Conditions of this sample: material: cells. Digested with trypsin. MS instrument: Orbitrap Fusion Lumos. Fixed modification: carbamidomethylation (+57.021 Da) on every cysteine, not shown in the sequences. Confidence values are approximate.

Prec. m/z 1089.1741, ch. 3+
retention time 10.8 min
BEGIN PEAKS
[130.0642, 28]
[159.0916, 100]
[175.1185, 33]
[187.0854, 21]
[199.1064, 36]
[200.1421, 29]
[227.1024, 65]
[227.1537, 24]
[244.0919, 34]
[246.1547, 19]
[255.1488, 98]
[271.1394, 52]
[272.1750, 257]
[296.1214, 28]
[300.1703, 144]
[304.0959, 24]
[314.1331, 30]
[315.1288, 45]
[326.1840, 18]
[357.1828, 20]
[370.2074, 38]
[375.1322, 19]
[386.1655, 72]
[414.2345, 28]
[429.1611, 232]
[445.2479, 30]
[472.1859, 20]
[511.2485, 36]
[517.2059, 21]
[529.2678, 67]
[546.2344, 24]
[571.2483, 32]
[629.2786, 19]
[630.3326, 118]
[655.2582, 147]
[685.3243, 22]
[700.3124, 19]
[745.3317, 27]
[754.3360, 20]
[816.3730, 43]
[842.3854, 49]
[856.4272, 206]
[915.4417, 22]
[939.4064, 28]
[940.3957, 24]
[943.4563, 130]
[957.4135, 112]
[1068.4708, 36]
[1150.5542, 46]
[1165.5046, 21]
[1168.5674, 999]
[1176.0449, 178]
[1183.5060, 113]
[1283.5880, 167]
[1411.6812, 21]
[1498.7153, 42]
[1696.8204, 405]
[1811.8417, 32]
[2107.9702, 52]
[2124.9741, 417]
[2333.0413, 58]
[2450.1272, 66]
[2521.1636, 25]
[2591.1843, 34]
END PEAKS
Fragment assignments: 175.12 y1, 246.15 y2, 445.25 y4, 630.33 y6, 856.43 y8, 943.46 y9, 1168.57 y11, 1283.59 y12, 1411.68 y13, 1498.72 y14, 1696.82 y16, 1811.84 y17, 2124.97 y20, 1176.04 y22++, 2450.13 y23, 2521.16 y24, 300.17 b2, 546.23 b4, 745.33 b7, 816.37 b8, 915.44 b9, 357.18 y3-NH3, 1150.55 y11-H2O, 2107.97 y20-NH3, 2333.04 y22-H2O, 272.18 a2, 199.11 internal PT, 227.10 internal PE, 244.09 internal DGA, 271.14 internal AQA, 296.12 internal EPS-H2O, 304.10 internal MDG, 314.13 internal EPS, 315.13 internal EGQ, 375.13 internal MDGA, 386.17 internal EGQA, 414.23 internal PTSK, 429.16 internal PSED, 655.26 internal PEPSED, 159.09 imm(W)
Likeliest peptide: WLMDGAAAVPEPSEDPTSKDPQSPEGQAQAR - very strong
Modified residues: none | Monoisotopic mass: 3264.4993 Da | Mass error: +0.3 ppm | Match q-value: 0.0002 | Precursor neutral mass: 3264.500 Da